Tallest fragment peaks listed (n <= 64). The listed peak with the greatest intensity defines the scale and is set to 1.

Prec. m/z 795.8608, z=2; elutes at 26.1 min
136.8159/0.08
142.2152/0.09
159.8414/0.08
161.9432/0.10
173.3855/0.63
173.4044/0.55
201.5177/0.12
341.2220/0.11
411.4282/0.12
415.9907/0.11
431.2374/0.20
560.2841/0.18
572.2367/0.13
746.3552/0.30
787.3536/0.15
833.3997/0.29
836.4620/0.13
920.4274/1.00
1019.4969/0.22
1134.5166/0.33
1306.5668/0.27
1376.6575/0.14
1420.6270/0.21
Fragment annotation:
ion	m/z
y4+	431.24
y5+	560.28
y6+	746.36
y7+	833.40
y8+	920.43
y9+	1019.50
y10+	1134.52
y12+	1306.57
y13+	1420.63
b6+	572.24
precursor-NH3++	787.35
Leading candidate: VANGDDVSSWEGAQR
Certainty: 99%
Runners-up: none in contention
Precursor mass error: +0.0 ppm
Bonds covered: 9 of 14
Protein's organism: Ferrimicrobium acidiphilum
Precursor neutral mass: 1589.707 Da
Termini: one end was not made by the enzyme

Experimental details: Derived from Ferrimicrobium acidiphilum DSM 19497. Protein digestion was performed with trypsin. Fragmentation by HCD; spectra measured on Orbitrap Fusion.